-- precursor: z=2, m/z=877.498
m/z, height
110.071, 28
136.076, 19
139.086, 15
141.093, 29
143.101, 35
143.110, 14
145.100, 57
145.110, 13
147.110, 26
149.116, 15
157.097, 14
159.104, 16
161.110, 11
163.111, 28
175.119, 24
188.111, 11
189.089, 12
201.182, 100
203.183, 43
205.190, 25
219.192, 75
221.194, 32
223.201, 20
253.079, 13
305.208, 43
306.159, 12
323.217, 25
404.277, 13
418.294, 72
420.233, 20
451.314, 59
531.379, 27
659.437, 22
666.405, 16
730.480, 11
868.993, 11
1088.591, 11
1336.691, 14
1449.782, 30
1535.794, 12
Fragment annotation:
305.208,whole tag
418.294,b1
451.314,y1
531.379,b2
659.437,b3
666.405,y3
730.480,b4
868.993,precursor-NH3++
1088.591,b7
1336.691,y9
First choice: [iTRAQ8plex]-LLQAENDTNK[iTRAQ8plex] (confidence 99%)
Chemical formula: C61[13C]14H128N20[15N]2O25 | Backbone bonds with an ion: 6 of 9 | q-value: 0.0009 | Observed mass: 1752.981 Da | Order taken from the database: E5-D7, T8-N9

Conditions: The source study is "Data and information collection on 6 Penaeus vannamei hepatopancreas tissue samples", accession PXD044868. The origin of the sample is Penaeus vannamei. Shrimp (Penaeus vannamei) were injected with dsRNA against interferon regulatory factor (PvIRF) or control EGFP dsRNA, then infected with white spot syndrome virus 12 h later. Hepatopancreas was collected 12 h after infection, pooled into three subgroups per group, and profiled by iTRAQ quantitative proteomics. Protease for the digest: trypsin. Instrument of acquisition: Q Exactive HF.